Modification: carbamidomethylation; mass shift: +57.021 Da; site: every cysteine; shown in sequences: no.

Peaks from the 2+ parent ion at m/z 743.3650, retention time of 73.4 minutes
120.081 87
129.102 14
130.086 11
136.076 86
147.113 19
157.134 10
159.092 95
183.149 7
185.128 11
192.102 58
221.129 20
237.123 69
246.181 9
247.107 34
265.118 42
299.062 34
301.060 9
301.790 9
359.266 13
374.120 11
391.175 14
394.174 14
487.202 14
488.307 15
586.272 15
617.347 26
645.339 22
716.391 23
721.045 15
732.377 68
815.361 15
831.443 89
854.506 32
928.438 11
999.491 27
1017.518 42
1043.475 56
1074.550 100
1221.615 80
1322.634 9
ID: YTFGWVDEELVK
Reliability: confident
Chemical formula: C71H100N14O21
Theoretical neutral mass: 1484.7187 Da
Precursor mass error: -2.2 ppm
Bond coverage: 10 of 11
Protein: Peptidase A1 domain-containing protein (SMACR_07843, A0A8S8ZLD4)
Taxon: Sordaria macrospora
Order not fixed by the main ion series: Y1-T2
Interpreted peaks: y1 (147.113), y2 (246.181), y3 (359.266), y4 (488.307), y5 (617.347), y6 (732.377), y7 (831.443), y8 (1017.518), y9 (1074.550), y10 (1221.615), b2 (265.118), y1-H2O (129.102), y1-NH3 (130.086), b2-H2O (247.107), b3-H2O (394.174), a2 (237.123), internal DEE (374.120), internal FGW (391.175), internal DEEL (487.202), imm. F (120.081), imm. Y (136.076), imm. W (159.092)

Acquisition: Biological source: Sordaria macrospora. Sample conditions: strain: R19027 (wild type); genotype: wild type; genome: PRJNA391581; material: mycelium; time: 7 days; medium: BMM liquid medium; method: trypsin digestion, pH 8. For digestion, trypsin was used.